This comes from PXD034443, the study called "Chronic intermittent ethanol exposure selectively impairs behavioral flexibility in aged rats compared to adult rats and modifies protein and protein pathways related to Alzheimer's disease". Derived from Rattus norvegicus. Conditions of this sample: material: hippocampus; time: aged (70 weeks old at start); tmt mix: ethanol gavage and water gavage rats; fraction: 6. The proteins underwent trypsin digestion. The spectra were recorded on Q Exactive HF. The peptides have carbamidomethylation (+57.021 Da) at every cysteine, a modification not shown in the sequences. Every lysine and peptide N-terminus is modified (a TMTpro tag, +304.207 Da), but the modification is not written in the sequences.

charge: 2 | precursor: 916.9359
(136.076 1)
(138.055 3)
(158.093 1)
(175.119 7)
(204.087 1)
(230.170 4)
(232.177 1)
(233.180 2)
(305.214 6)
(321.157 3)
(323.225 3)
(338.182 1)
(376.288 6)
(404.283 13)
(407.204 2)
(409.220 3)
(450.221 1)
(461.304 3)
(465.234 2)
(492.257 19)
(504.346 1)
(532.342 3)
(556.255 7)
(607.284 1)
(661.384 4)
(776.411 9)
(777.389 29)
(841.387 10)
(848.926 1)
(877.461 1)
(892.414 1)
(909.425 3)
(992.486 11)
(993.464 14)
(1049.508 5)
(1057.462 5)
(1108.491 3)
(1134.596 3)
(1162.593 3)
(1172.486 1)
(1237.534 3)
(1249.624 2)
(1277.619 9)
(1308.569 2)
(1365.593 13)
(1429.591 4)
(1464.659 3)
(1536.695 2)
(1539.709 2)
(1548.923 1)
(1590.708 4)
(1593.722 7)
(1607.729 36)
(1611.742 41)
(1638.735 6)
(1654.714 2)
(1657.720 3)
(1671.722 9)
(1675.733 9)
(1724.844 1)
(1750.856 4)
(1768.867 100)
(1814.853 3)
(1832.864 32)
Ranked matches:
* VGAEDTDGIDM(ox)AYR, 99%
Calculated monoisotopic mass: 1831.8583 Da
Precursor mass error: -0.6 ppm
Cleavages seen: 13 of 13
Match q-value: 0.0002
Organism: Rattus norvegicus
Precursor neutral mass: 1831.857 Da
Marked peaks: Y immonium = 136.08, y1-NH3 = 158.09, y1 = 175.12, intact tag = 305.21, y2-NH3 = 321.16, y2 = 338.18, a1 = 376.29, b1 = 404.28, y3 = 409.22, b2 = 461.30, y4-CH4SO = 492.26, a3 = 504.35, b3 = 532.34, y4 = 556.26, y5-CH4SO = 607.28, b4 = 661.38, b5 = 776.41, y7-CH4SO = 777.39, y7 = 841.39, b6 = 877.46, y8-CH4SO = 892.41, b7 = 992.49, y9-CH4SO = 993.46, b8 = 1049.51, y9 = 1057.46, y10-CH4SO = 1108.49, a9 = 1134.60, b9 = 1162.59, y10 = 1172.49, y11-CH4SO = 1237.53, a10 = 1249.62, b10 = 1277.62, y12-CH4SO = 1308.57, y13-CH4SO = 1365.59, y13 = 1429.59, precursor = 1832.86